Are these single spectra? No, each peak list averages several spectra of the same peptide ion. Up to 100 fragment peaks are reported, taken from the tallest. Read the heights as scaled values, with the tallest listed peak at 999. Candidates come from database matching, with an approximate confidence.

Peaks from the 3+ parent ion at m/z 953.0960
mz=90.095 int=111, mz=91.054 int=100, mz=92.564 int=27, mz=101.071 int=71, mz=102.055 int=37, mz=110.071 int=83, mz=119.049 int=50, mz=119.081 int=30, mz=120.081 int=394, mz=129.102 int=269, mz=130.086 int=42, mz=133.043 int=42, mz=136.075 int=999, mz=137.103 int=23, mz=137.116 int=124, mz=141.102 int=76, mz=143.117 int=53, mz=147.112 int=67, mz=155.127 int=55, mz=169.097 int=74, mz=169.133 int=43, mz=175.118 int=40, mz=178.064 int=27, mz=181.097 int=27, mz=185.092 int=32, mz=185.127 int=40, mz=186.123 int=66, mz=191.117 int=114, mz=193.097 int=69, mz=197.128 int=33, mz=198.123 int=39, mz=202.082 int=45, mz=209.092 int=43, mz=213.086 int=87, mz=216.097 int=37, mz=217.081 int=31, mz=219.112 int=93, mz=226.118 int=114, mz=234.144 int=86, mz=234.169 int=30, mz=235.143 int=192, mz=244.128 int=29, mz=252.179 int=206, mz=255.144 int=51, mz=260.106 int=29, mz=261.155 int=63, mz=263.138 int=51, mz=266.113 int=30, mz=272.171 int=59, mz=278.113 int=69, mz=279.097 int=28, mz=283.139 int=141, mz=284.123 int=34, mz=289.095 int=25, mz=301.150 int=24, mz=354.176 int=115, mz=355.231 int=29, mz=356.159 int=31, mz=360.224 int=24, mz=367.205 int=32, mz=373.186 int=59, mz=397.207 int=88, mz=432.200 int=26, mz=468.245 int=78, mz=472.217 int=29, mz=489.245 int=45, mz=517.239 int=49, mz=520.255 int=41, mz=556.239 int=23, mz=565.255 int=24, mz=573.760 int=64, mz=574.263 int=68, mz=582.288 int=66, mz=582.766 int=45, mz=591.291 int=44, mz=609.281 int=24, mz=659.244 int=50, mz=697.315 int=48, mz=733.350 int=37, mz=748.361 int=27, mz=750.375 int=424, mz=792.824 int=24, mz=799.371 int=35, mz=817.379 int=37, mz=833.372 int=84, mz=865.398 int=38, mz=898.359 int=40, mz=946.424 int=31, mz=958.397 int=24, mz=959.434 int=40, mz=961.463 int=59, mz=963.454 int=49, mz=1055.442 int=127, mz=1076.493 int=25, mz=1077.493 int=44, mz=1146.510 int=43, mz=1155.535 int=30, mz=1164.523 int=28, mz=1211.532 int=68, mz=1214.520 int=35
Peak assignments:
m/z 147.112: y1 +K
m/z 234.144: y2 +S
m/z 397.207: y3 +Y
m/z 468.245: y4 +A
m/z 582.288: y5 +N
m/z 750.375: y7 +PA
m/z 865.398: y8 +D
m/z 1211.532: y11 +VC[Carbamidomethyl]S
m/z 219.112: b2 +FA
m/z 129.102: y1-H2O
m/z 130.086: y1-NH3
m/z 565.255: y5-NH3
m/z 733.350: y7-NH3
m/z 191.117: a2
m/z 278.113: GYG internal
m/z 283.139: PAN internal
m/z 284.123: DPA internal
m/z 301.150: NSV internal
m/z 354.176: PANA internal
m/z 517.239: PANAY internal
m/z 101.071: imm Q
m/z 102.055: imm E
m/z 120.081: imm F
m/z 133.043: imm C(cam)
m/z 136.075: imm Y
Assignment: FAENKTSQNSVYGYGVC[Carbamidomethyl]SDPANAYSK
Match confidence: 90%
Other candidates: nothing close
Modifications: carbamidomethylation on C17
Elemental formula: C123H181N33O44S
Theoretical neutral mass: 2856.2661 Da
Protein's organism: Escherichia coli
Stretches of unproven order: F1-A2, E3-G15, V16-S18, P20-A21

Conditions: Species: Escherichia coli. Dissociation method: HCD.